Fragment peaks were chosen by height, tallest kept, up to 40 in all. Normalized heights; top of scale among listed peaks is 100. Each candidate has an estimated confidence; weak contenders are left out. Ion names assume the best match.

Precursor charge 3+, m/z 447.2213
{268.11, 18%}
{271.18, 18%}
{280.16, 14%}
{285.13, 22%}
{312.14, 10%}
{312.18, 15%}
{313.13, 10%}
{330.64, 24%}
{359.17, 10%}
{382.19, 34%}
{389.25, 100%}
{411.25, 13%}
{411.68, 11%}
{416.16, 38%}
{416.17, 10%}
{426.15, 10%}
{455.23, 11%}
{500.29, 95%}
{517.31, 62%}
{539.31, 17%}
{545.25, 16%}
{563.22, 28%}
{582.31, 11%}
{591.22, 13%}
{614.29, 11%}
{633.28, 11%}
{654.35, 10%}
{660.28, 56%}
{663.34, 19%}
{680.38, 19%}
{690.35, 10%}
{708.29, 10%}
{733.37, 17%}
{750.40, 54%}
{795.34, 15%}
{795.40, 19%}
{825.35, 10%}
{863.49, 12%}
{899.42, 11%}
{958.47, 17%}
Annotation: 389.25 [y3 +TLR] | 517.31 [y4 +Q] | 680.38 [y5 +Y] | 795.40 [y6 +D] | 958.47 [y7 +Y] | 382.19 [b3 +PFH] | 545.25 [b4 +Y] | 660.28 [b5 +D] | 330.64 [b5(2+)] | 271.18 [y2-NH3] | 500.29 [y4-NH3] | 663.34 [y5-NH3] | 285.13 [int(FH)] | 416.16 [int(HYD)] | 563.22 [int(FHYD)]
Hits:
#1 PFHYDYQTLR - 99%
Formula: C63H86N16O17
Calculated mass: 1338.6357 Da
Backbone bonds with an ion: 5 of 9
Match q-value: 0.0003
Neutral mass: 1338.642 Da
Termini: one end was not made by the enzyme
Order taken from the database: P1-H3, T8-R10

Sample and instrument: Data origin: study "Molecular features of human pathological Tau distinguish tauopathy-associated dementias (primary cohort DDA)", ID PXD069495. Taxonomy: Homo sapiens. The sample: material: cerebral cortex; clinical group: chronic traumatic encephalopathy; extract: sarkosyl-insoluble fraction. Proteolytic enzyme: trypsin. The instrument used was timsTOF Pro.